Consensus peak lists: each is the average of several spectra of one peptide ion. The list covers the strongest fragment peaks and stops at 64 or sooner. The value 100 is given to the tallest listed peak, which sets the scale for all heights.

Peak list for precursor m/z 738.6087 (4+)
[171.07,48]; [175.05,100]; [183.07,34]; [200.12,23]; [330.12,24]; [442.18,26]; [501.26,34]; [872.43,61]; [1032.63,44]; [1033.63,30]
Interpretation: YIPSNTFSYYDQVLDTTAMLGAVPER
ID confidence: 0.60
Explained peaks: y1 at 175.05, y8 at 872.43

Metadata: Taxonomy: Zea mays. Fragmentation by HCD. The fragment scans are low resolution (about ±0.5 m/z).